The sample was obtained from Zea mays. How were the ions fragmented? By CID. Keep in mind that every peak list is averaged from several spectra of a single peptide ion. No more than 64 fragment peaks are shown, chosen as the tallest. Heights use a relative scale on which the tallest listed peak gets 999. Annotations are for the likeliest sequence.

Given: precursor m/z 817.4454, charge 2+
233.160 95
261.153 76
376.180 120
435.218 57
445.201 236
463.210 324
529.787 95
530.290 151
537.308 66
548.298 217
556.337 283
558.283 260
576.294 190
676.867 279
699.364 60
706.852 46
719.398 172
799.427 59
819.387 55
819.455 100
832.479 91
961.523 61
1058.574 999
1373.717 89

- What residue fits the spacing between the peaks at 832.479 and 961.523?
  The gap is 129.044, which matches glutamate (E), residue mass 129.043.

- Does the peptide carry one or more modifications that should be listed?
  No modification to report.

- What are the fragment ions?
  {"556.337": "y5", "719.398": "y6 +Y", "832.479": "y7 +I", "961.523": "y8 +E", "1058.574": "y9 +P", "529.787": "y9^2", "261.153": "b2 +FI", "376.180": "b3 +D", "463.210": "b4 +S", "576.294": "b5 +L", "1373.717": "b12", "445.201": "b4-18", "558.283": "b5-18", "233.160": "a2", "435.218": "a4", "548.298": "a5", "699.364": "internal PEIYPV"}

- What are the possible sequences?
  1. FIDSLPEIYPVVNK [99%]

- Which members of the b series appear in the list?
  b2, b3, b4, b5 and b12.

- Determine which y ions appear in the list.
  y5, y6, y7, y8 and y9.

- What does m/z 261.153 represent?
  At m/z 261.153 the ion is b2, which denotes the first 2 residues (FI), charge 1+.